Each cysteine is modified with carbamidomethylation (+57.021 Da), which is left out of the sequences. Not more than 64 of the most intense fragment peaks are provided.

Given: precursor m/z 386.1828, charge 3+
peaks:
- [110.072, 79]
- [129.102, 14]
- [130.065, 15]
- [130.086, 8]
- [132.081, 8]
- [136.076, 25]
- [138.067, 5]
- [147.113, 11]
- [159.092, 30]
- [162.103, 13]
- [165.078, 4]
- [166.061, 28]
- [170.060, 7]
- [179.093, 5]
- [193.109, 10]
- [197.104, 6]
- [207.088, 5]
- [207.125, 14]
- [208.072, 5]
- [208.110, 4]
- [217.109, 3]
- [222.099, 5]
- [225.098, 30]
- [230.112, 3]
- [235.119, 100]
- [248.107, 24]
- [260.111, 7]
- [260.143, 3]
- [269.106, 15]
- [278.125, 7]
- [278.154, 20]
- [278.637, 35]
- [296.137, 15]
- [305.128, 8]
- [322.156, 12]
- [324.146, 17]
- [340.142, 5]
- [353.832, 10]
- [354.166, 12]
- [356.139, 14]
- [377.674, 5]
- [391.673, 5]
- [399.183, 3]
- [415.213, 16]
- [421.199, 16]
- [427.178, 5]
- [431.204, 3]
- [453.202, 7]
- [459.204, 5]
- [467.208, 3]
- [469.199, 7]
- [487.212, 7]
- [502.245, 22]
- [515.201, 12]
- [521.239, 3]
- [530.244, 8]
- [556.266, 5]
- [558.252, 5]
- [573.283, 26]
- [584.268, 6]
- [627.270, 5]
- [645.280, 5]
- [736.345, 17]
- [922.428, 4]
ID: PHWYASHMK (confidence 99%)
Modified residues: none | Precursor error: -1.6 ppm | Matched intensity: 69% | Cleavages seen: 8 of 8 | Species: Homo sapiens | Residues whose order the peaks leave open: none
Ion assignments: 147.113 is y1 | 278.154 is y2 | 415.213 is y3 | 208.110 is y3++ | 502.245 is y4 | 573.283 is y5 | 736.345 is y6 | 922.428 is y7 | 530.244 is y8++ | 353.832 is y8+++ | 235.119 is b2 | 421.199 is b3 | 584.268 is b4 | 129.102 is y1-H2O | 130.086 is y1-NH3 | 260.143 is y2-H2O | 453.202 is y7-NH3++ | 521.239 is y8-H2O++ | 217.109 is b2-H2O | 207.125 is a2 | 556.266 is a4 | 197.104 is internal SH-CO | 207.088 is internal SH-H2O | 225.098 is internal SH | 269.106 is internal HM | 278.125 is internal ASH-H2O | 296.137 is internal ASH | 324.146 is internal HW | 356.139 is internal SHM | 427.178 is internal ASHM | 487.212 is internal HWY | 110.072 is imm H | 136.076 is imm Y | 159.092 is imm W | 354.166 is y8+++ isotope

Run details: Sample organism: Homo sapiens. MS/MS fragmentation: HCD.